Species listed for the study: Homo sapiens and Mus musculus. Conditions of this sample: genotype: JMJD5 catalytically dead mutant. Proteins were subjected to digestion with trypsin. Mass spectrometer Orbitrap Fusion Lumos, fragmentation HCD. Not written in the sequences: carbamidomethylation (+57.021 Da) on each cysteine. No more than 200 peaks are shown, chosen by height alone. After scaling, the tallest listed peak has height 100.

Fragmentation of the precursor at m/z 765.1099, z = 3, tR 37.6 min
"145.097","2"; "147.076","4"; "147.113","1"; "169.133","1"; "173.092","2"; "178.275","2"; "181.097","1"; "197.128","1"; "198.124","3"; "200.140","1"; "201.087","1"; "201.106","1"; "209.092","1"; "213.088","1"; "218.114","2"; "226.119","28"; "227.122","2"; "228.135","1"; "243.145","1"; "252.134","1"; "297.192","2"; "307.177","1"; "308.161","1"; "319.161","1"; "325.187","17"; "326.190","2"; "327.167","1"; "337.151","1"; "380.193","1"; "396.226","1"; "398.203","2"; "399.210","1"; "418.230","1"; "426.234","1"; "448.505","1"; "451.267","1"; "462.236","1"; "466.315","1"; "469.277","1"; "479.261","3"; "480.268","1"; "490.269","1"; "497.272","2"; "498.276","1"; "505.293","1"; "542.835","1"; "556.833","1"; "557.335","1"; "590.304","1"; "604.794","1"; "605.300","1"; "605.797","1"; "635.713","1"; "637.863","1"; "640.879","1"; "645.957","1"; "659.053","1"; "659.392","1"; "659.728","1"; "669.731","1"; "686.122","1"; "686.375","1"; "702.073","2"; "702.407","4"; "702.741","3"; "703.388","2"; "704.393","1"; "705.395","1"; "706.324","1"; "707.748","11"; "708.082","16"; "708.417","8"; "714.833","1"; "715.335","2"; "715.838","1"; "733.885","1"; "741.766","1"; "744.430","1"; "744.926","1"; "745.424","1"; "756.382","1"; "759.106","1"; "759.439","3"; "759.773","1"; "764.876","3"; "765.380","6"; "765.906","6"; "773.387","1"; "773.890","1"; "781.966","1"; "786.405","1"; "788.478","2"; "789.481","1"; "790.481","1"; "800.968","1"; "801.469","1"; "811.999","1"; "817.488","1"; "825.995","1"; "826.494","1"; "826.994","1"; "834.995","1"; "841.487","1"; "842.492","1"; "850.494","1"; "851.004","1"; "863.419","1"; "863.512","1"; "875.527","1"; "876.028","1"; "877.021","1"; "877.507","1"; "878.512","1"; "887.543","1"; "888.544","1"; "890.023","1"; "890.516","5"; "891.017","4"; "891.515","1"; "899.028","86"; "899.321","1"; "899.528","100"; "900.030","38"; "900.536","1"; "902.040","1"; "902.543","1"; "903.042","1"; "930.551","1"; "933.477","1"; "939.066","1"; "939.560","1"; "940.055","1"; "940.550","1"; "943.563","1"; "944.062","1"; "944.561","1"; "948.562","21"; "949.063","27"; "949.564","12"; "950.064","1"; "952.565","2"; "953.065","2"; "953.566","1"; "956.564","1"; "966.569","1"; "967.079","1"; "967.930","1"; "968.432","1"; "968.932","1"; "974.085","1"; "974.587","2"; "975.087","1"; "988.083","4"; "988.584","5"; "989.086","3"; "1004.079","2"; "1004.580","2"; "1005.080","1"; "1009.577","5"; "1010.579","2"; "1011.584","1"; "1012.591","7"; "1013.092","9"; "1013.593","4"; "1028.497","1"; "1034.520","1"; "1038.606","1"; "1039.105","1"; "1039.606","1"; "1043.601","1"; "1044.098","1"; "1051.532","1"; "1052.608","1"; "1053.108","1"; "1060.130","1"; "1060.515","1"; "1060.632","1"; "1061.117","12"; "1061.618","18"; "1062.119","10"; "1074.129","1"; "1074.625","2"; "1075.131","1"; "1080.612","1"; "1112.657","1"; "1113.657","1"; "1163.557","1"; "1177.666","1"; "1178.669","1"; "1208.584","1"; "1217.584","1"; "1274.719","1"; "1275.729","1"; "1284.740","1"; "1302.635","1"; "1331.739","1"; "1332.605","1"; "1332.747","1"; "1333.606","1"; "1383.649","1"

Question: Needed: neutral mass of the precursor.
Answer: Using (m/z − 1.00728) × 3, the mass is 2292.308 Da.

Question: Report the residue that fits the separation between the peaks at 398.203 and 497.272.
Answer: Observed 99.069, residue mass 99.068, matched to valine (V).

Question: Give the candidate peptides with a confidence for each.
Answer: ATPQVPVLRGPPAPAPRVAVTAQ [0.99]

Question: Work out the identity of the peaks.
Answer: a2 = 145.097 | y1 = 147.076 | int. VP-CO = 169.133 | b2 = 173.092 | int. VP = 197.128 | int. PQ-CO = 198.124 | int. QV-CO = 200.140 | y2-NH3 = 201.087 | y2 = 218.114 | int. PQ = 226.119 | int. PQ+i = 227.122 | int. QV = 228.135 | b3-H2O = 252.134 | y3 = 319.161 | int. PQV = 325.187 | int. PQV+i = 326.190 | int. TPQ = 327.167 | b4-H2O = 380.193 | b4 = 398.203 | b4+i = 399.210 | y4 = 418.230 | int. TPQV = 426.234 | int. PVLR = 466.315 | a5 = 469.277 | b5-H2O = 479.261 | b5-H2O+i = 480.268 | b5 = 497.272 | b5+i = 498.276 | y10^2 = 505.293 | y13^2 = 637.863 | y21^3 = 707.748 | y21^3+i = 708.082 | y21^3+2i = 708.417 | y7 = 744.430 | prec-H2O^3 = 759.106 | prec-NH3^3 = 759.439 | prec-NH3^3+i = 759.773 | y16^2 = 800.968 | y8 = 841.487 | y8+i = 842.492 | y17^2 = 850.494 | y17^2+i = 851.004 | y18-H2O^2 = 890.023 | y18-NH3^2 = 890.516 | y18-NH3^2+i = 891.017 | y18-NH3^2+2i = 891.515 | y18^2 = 899.028 | y18^2+i = 899.528 | y18^2+2i = 900.030 | y18^2+3i = 900.536 | y19-H2O^2 = 939.560 | y19-NH3^2 = 940.055 | y19-NH3^2+i = 940.550 | y19^2 = 948.562 | y19^2+i = 949.063 | y19^2+2i = 949.564 | y19^2+3i = 950.064 | b20^2 = 988.083 | b20^2+i = 988.584 | b20^2+2i = 989.086 | y20-NH3^2 = 1004.079 | y20-NH3^2+i = 1004.580 | y20-NH3^2+2i = 1005.080 | y10 = 1009.577 | y10+i = 1010.579 | y10+2i = 1011.584 | y20^2 = 1012.591 | y20^2+i = 1013.092 | y20^2+2i = 1013.593 | b21^2 = 1038.606 | b21^2+i = 1039.105 | b21^2+2i = 1039.606 | y21-NH3^2 = 1052.608 | y21-NH3^2+i = 1053.108 | y21^2 = 1061.117 | y21^2+i = 1061.618 | y21^2+2i = 1062.119 | b22^2 = 1074.129 | b22^2+i = 1074.625 | b22^2+2i = 1075.131 | y11 = 1080.612 | y12 = 1177.666 | y12+i = 1178.669 | y13 = 1274.719 | y13+i = 1275.729 | b13 = 1284.740 | y14 = 1331.739 | y14+i = 1332.747